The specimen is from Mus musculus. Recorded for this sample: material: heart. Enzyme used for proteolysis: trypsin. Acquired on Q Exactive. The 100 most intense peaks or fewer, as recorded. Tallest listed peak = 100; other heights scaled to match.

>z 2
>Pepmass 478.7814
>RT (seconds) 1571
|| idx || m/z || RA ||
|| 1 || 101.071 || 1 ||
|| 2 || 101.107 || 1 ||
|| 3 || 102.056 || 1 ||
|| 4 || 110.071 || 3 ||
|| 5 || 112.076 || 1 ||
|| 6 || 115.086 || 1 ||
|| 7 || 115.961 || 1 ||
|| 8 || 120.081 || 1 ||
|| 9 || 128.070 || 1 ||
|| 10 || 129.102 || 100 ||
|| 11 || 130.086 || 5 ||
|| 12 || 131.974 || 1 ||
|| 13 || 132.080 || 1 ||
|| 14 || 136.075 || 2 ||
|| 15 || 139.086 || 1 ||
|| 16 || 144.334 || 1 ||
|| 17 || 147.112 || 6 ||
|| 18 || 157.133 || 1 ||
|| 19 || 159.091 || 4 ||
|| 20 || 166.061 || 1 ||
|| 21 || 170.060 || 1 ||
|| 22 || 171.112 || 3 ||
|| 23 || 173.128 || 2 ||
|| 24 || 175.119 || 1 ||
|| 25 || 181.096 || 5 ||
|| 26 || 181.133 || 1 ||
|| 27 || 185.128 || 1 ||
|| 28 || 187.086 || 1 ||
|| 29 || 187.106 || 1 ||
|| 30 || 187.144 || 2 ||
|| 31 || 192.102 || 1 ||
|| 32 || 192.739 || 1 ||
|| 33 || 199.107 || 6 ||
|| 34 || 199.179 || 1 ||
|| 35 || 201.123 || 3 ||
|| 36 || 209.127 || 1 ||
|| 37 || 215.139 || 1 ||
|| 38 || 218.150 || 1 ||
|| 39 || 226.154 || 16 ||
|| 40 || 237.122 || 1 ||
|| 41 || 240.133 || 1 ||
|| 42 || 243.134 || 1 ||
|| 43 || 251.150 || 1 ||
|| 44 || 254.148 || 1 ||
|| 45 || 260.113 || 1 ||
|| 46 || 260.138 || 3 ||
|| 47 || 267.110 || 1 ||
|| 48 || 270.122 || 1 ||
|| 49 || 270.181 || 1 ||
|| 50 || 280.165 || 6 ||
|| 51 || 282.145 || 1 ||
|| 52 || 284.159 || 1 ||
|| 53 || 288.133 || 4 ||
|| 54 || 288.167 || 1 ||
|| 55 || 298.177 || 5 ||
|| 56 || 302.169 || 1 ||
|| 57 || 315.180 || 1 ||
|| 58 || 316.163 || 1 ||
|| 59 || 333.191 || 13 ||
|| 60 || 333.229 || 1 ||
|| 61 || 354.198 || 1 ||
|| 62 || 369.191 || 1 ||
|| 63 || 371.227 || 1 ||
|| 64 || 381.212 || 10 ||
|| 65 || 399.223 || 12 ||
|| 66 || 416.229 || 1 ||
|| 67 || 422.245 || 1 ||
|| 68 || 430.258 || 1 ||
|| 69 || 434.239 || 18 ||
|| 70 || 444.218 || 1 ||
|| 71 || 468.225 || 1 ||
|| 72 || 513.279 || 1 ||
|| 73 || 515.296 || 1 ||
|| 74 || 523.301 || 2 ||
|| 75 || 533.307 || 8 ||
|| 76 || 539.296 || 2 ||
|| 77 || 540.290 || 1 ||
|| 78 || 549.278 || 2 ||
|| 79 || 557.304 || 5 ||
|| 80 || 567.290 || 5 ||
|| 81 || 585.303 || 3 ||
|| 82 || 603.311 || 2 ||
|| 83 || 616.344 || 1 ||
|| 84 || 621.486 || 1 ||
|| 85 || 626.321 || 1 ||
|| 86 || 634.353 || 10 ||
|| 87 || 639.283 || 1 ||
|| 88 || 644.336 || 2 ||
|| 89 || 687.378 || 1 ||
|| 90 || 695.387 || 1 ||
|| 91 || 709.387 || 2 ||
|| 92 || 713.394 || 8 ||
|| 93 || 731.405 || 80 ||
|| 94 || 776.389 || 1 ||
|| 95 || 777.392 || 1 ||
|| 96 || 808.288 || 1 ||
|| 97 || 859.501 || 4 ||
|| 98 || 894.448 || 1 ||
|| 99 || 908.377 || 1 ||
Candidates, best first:
1. PKPTVTWK [0.99]
Modified residues: none
Chemical formula: C46H73N11O11
Calculated monoisotopic mass: 955.5491 Da
Mass error: -0.9 ppm
Explained intensity: 81%
Backbone bonds with an ion: 7 of 7
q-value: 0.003
Precursor neutral mass: 955.548 Da
Order not shown by the fragments: none
Annotated peaks: 129.10 [y1-H2O], 731.41 [y6], 434.24 [y3], 226.15 [b2], 333.19 [y2], 399.22 [int. PTVT], 634.35 [y5], 533.31 [y4], 713.39 [y6-H2O], 199.11 [int. PT], 280.17 [int. PTV-H2O], 147.11 [y1], 298.18 [int. PTV], 181.10 [int. PT-H2O], 130.09 [y1-NH3], 159.09 [Imm-W], 288.13 [int. TW], 859.50 [y7], 585.30 [int. PTVTW], 260.14 [int. TW-CO], 171.11 [int. PT-CO], 201.12 [int. TV], 173.13 [int. TV-CO], 316.16 [y2-NH3], 515.30 [y4-H2O], 416.23 [y3-H2O], 616.34 [y5-H2O], 302.17 [int. TVT], 315.18 [y2-H2O], 284.16 [int. TVT-H2O], 430.26 [y7++], 101.11 [Imm-K], 270.12 [int. TW-H2O], 209.13 [b2-NH3]